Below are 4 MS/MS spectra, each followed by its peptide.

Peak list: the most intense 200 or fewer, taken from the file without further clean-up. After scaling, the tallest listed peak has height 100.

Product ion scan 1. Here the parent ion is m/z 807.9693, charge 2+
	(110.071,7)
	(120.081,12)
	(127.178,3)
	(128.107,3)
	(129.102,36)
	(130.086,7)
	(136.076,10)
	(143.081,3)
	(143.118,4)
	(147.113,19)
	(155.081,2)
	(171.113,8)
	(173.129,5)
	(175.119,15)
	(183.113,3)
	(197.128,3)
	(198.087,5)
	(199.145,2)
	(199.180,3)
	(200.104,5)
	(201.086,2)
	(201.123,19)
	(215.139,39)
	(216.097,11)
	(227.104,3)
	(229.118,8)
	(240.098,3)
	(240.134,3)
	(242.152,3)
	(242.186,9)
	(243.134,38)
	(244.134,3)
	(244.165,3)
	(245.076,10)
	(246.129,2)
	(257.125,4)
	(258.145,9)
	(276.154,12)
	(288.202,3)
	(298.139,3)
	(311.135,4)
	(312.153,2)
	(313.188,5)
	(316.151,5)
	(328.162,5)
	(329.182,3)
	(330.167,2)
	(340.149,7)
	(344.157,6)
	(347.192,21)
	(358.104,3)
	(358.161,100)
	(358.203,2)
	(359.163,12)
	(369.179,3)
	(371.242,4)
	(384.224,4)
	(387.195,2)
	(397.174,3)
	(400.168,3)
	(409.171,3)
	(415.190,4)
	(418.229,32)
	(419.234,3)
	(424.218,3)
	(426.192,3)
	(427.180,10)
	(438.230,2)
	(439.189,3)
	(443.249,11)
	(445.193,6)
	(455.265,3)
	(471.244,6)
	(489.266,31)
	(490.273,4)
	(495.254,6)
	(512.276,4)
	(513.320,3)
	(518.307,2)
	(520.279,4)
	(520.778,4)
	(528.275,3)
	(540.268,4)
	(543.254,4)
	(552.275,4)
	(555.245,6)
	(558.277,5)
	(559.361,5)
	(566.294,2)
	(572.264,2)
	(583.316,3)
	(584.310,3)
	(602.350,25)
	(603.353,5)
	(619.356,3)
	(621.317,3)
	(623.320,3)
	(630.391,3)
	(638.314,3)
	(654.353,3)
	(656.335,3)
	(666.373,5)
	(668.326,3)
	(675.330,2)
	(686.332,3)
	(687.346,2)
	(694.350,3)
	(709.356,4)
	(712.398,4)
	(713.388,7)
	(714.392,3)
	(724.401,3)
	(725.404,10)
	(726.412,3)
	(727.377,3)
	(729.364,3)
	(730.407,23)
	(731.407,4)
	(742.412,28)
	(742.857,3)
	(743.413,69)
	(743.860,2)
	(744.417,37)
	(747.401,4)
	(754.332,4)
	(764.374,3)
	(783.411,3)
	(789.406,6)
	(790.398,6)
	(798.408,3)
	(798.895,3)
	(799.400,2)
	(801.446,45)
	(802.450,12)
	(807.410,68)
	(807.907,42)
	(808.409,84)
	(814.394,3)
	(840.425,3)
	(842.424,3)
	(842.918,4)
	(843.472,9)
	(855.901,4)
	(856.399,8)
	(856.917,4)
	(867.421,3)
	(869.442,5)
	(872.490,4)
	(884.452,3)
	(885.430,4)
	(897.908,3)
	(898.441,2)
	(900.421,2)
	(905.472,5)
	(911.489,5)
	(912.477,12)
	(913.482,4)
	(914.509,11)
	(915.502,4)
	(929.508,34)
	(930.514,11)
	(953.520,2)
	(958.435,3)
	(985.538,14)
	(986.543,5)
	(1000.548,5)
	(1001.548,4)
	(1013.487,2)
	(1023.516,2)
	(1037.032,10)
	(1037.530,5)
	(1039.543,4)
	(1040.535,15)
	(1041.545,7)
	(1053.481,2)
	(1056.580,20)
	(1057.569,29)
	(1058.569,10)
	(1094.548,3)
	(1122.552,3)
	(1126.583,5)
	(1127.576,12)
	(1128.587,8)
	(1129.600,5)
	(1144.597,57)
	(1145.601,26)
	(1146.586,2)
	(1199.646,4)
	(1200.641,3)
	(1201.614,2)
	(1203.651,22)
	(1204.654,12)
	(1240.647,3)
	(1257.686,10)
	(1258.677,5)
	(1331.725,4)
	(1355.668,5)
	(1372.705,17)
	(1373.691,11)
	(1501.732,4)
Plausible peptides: {"AVLKFAAATGATPIAGR": 0.90}
Modifications: none
Bond coverage: 10 of 16
Measured neutral mass: 1613.924 Da
Peaks accounted for:
120.081  Imm-F
143.118  a2
171.113  b2
175.119  y1
513.320  y5
520.279  y12-NH3++
520.778  y12-NH3++ isotope
559.361  b5
630.391  b6
666.373  y14++
712.398  b16-NH3++
724.401  y8-H2O
725.404  y8-NH3
726.412  y8-NH3 isotope
742.412  y8
843.472  y9
914.509  y10
985.538  y11
986.543  y11 isotope
1039.543  y12-NH3
1056.580  y12
1203.651  y13
1204.654  y13 isotope
1331.725  y14

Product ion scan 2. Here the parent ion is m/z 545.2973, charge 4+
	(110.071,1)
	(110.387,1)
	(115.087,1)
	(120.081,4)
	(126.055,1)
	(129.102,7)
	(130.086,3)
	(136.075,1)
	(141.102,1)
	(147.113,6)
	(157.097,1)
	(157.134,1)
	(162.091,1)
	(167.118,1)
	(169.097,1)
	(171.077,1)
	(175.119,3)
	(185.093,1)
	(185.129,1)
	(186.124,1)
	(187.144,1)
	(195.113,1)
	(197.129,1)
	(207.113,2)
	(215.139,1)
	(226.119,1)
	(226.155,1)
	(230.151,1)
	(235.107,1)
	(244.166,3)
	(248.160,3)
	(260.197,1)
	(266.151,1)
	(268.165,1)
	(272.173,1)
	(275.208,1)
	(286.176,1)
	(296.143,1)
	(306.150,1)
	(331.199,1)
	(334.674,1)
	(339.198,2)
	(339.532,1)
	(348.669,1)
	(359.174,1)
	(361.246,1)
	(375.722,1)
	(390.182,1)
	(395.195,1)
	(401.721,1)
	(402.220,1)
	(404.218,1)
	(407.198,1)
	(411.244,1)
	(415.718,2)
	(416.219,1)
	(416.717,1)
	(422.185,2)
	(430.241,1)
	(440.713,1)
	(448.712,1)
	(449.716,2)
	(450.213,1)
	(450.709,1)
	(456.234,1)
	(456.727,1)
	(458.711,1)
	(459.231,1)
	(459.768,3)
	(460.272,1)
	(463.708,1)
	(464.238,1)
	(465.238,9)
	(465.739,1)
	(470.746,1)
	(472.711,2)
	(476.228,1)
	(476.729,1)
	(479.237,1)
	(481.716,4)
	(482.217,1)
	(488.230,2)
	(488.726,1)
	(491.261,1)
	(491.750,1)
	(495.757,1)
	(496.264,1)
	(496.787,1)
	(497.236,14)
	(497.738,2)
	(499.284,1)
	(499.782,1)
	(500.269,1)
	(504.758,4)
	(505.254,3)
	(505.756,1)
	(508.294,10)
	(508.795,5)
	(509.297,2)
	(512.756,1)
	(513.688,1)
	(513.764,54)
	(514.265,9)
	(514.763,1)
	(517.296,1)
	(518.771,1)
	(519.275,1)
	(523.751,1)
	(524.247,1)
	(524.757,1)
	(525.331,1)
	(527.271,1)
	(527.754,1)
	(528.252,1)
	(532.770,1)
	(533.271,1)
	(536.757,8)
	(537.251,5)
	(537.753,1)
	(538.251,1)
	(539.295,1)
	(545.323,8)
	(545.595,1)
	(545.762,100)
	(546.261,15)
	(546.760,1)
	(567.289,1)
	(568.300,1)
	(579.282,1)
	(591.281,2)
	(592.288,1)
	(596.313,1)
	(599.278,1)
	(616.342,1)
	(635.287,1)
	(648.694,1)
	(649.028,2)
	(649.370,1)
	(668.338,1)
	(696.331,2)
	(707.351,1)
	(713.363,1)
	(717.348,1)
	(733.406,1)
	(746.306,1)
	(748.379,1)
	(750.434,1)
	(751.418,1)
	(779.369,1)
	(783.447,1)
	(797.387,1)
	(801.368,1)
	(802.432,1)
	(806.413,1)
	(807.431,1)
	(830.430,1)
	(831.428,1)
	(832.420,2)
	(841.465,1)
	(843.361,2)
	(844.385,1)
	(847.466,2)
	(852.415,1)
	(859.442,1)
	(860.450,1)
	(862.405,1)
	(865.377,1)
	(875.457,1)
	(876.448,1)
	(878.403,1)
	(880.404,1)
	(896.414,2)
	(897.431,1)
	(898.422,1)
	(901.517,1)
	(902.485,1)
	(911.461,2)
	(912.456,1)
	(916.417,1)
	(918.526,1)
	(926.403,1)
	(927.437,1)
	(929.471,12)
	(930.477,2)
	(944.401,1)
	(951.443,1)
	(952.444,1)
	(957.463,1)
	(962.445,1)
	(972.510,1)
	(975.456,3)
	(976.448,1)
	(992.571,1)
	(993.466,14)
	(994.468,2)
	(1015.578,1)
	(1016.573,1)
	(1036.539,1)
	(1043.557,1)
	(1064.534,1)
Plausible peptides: {"FSPHRPDNLVPPAPQPPRR": 0.90}
Modifications: none
Bond coverage: 10 of 18
Protein match: Thrombospondin type-1 domain-containing protein 4 (THSD4, Q6ZMP0)
Protein positions: 597-615
Measured neutral mass: 2177.160 Da
Peaks accounted for:
110.071  Imm-H
120.081  Imm-F
175.119  y1
207.113  a2
235.107  b2
339.198  y9+++
339.532  y9+++ isotope
375.722  y6++
411.244  y7++
459.768  y8++
460.272  y8++ isotope
476.228  b8++
476.729  b8++ isotope
499.782  y9-NH3++
508.294  y9++
508.795  y9++ isotope
509.297  y9++ 2nd isotope
525.331  y4
532.770  b9++
533.271  b9++ isotope
616.342  y16+++
648.694  y17+++
649.028  y17+++ isotope
733.406  y6-NH3
750.434  y6
918.526  y8
951.443  b8
952.444  b8 isotope
1015.578  y9
1016.573  y9 isotope
1036.539  a9
1064.534  b9

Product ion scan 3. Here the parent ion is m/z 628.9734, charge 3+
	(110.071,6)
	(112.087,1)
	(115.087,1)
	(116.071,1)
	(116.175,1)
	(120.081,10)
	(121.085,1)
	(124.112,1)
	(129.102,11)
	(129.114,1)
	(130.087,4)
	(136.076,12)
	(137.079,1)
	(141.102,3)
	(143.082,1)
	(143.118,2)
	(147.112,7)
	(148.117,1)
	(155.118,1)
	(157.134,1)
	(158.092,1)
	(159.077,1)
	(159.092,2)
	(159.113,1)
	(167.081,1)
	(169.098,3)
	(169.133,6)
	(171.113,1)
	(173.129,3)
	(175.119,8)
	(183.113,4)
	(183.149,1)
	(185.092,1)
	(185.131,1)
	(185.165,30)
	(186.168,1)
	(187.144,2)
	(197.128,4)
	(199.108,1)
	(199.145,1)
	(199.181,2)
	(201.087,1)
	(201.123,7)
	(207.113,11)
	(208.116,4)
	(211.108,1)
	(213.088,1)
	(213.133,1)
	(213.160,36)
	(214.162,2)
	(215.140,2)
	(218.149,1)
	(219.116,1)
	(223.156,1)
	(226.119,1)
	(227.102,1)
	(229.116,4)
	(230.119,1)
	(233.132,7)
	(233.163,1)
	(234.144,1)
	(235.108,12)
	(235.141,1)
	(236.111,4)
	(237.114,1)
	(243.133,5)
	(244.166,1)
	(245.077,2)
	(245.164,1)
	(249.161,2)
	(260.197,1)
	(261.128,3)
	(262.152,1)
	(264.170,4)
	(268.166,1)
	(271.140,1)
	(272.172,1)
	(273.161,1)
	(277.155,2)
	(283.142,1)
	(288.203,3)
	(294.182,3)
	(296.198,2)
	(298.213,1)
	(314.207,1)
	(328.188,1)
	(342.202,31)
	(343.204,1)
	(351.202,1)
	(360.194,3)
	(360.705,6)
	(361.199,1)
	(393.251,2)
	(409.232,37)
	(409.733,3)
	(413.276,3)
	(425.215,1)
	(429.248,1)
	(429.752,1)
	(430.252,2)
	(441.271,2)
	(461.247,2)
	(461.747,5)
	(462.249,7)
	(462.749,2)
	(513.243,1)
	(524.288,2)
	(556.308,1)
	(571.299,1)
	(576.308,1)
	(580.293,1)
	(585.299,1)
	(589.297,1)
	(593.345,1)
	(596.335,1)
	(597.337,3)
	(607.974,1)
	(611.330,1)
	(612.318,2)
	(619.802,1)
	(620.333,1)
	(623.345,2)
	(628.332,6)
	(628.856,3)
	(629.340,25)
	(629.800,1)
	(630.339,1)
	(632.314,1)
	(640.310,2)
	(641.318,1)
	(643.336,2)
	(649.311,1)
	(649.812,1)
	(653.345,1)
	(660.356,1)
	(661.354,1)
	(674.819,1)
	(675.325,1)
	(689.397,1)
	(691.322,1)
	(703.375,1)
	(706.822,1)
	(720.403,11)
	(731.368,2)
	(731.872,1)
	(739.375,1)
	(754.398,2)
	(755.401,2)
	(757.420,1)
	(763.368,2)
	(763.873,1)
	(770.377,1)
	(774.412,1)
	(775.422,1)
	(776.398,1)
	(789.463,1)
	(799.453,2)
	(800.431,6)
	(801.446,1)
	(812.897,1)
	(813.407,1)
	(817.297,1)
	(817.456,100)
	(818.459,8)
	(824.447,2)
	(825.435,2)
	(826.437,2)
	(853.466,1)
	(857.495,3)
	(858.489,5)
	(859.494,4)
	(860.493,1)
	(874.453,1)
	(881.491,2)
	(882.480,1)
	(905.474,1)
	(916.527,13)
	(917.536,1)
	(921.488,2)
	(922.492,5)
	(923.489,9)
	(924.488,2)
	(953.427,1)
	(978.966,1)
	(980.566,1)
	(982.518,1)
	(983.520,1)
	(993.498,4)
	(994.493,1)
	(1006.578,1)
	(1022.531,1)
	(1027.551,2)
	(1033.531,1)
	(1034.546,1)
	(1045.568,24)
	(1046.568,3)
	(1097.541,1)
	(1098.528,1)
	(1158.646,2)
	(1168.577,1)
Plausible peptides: {"M(ox)LVLDEADEM(ox)LNKGFK": 0.90}
Modifications: oxidation on M1 and oxidation on M10
Bond coverage: 12 of 15
Protein match: Eukaryotic initiation factor 4A-III (EIF4A3, P38919)
Protein positions: 183-198
Measured neutral mass: 1883.898 Da
Peaks accounted for:
120.081  Imm-F
121.085  Imm-F isotope
129.102  y1-H2O
130.087  y1-NH3
147.112  y1
148.117  y1 isotope
197.128  b2-CH4SO
233.132  a2
261.128  b2
277.155  y2-NH3
294.182  y2
296.198  b3-CH4SO
351.202  y3
360.194  b3
361.199  b3 isotope
576.308  y5-NH3
593.345  y5
640.310  y11-H2O++
649.311  y11++
649.812  y11++ isotope
689.397  y6-NH3
706.822  y12++
731.368  y13-CH4SO++
731.872  y13-CH4SO++ isotope
763.368  y13++
763.873  y13++ isotope
770.377  b7-H2O
789.463  y7-CH4SO
812.897  y14++
853.466  y7
982.518  y8
983.520  y8 isotope
1033.531  y9-CH4SO
1097.541  y9
1168.577  y10

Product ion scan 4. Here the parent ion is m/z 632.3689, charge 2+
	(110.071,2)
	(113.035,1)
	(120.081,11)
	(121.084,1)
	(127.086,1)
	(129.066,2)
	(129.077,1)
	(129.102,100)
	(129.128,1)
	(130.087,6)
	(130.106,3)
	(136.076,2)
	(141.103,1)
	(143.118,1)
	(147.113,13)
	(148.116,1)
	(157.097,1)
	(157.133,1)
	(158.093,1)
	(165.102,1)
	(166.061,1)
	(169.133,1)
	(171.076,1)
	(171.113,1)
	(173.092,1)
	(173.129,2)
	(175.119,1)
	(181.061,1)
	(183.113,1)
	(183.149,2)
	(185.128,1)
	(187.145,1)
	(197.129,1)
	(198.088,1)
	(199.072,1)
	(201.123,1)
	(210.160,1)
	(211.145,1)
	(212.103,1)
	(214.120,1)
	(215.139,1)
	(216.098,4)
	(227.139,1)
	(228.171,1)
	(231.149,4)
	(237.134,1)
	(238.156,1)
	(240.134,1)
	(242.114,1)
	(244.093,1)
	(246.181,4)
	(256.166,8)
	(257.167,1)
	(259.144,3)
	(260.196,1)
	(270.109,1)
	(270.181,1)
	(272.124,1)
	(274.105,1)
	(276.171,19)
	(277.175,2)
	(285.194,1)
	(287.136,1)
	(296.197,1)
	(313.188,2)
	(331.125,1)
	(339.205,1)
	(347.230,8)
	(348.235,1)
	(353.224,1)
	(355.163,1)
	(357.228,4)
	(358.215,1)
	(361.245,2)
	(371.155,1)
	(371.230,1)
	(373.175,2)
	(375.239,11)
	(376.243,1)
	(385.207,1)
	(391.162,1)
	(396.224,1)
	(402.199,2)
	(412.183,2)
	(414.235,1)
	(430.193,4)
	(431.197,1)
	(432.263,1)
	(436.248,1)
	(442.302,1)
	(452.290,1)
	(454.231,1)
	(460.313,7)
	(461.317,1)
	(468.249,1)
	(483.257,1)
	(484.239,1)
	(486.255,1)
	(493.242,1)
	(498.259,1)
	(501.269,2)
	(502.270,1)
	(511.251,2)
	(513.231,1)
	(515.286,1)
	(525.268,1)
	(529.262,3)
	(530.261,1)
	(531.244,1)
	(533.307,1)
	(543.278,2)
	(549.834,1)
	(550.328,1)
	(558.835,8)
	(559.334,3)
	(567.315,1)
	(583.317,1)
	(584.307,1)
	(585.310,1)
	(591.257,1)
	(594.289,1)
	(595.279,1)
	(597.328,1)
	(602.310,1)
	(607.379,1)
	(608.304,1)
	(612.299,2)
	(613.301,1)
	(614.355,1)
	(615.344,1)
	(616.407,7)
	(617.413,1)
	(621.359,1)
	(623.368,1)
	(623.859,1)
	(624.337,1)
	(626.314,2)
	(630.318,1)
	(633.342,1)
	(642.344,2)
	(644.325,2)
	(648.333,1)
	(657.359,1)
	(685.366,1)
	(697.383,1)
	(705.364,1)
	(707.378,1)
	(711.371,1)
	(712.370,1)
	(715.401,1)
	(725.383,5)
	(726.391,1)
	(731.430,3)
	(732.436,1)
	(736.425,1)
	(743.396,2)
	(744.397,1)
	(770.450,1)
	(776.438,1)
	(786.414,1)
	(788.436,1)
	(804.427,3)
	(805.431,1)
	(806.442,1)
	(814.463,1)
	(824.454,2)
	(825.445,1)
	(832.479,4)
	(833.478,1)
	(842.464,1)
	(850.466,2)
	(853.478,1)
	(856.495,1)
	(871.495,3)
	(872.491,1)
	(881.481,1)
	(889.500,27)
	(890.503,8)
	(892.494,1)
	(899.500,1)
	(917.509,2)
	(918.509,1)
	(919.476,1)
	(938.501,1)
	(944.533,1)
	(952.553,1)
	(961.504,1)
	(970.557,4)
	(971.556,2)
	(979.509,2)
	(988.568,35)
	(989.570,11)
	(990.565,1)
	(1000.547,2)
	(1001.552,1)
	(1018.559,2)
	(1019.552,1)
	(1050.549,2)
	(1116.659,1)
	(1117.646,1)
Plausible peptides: {"FKVGTDGVITVK": 0.99}
Modifications: none
Bond coverage: 11 of 11
Protein match: Cadherin-1 (CDH1, P12830)
Protein positions: 75-86
Measured neutral mass: 1262.723 Da
Peaks accounted for:
120.081  Imm-F
121.084  Imm-F isotope
129.102  y1-H2O
130.087  y1-NH3
130.106  y1-H2O isotope
147.113  y1
148.116  y1 isotope
157.097  int(VG)
173.129  int(TV-CO)
183.113  int(TV-H2O)
187.145  int(IT-CO)
197.129  int(IT-H2O)
201.123  int(TV)
215.139  int(IT)
228.171  y2-H2O
246.181  y2
259.144  b2-NH3
270.181  int(GVI)
272.124  int(DGV)
274.105  int(GTD)
276.171  b2
277.175  b2 isotope
285.194  int(KVG)
331.125  int(GTDG)
347.230  y3
348.235  y3 isotope
357.228  b3-H2O
358.215  b3-NH3
371.230  int(GVIT)
373.175  int(VGTD)
375.239  b3
376.243  b3 isotope
385.207  int(DGVI)
432.263  b4
436.248  y9-H2O++
442.302  y4-H2O
460.313  y4
461.317  y4 isotope
501.269  b10-NH3++
533.307  b5
549.834  y11-H2O++
558.835  y11++
559.334  y11++ isotope
616.407  y6
617.413  y6 isotope
623.368  p-H2O++
623.859  p-NH3++
648.333  b6
705.364  b7
731.430  y7
732.436  y7 isotope
786.414  b8-H2O
804.427  b8
805.431  b8 isotope
814.463  y8-H2O
832.479  y8
833.478  y8 isotope
871.495  y9-H2O
872.491  y9-H2O isotope
889.500  y9
890.503  y9 isotope
899.500  b9-H2O
917.509  b9
918.509  b9 isotope
970.557  y10-H2O
971.556  y10-H2O isotope
988.568  y10
989.570  y10 isotope
990.565  a10
1000.547  b10-H2O
1001.552  b10-H2O isotope
1018.559  b10
1116.659  y11

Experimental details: The sample under study is from Homo sapiens. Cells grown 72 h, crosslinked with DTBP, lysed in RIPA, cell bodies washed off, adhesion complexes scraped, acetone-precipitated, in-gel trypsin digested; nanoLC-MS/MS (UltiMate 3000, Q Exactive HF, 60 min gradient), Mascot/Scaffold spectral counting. Sample conditions: material: integrin adhesion complexes from keratinocytes; time: 72 h culture; extract: DTBP-crosslinked integrin adhesion complex isolation, in-gel trypsin digestion. Digestion: trypsin. The experiment used Q Exactive HF as its mass spectrometer.